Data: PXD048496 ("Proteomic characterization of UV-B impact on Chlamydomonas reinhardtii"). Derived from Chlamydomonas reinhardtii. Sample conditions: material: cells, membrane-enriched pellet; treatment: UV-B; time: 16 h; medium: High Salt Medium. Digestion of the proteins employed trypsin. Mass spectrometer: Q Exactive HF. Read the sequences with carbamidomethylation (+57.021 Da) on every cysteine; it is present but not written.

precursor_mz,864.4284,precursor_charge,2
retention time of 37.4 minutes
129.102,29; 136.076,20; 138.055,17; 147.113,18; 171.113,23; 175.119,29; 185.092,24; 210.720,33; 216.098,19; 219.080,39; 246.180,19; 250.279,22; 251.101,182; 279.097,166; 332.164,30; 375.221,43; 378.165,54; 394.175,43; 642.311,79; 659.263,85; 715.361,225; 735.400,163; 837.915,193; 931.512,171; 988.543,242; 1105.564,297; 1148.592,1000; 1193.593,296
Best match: DYVTTPSGLQYQDIK
Conf.: probable, 90%
PTMs: none
Bond coverage: 5 of 14
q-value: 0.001
Source protein: peptidylprolyl isomerase (CHLRE_12g534700v5, A0A2K3D521)
Protein's organism: Chlamydomonas reinhardtii
Precursor neutral mass: 1726.842 Da
Order not shown by the fragments: D1-Y2, P6-Q12, D13-I14
Peak assignments:
129.102 y1-18
136.076 immonium Y
147.113 y1
171.113 int(GL)
185.092 int(PS)
251.101 a2
279.097 b2
375.221 y3
378.165 b3
1148.592 y10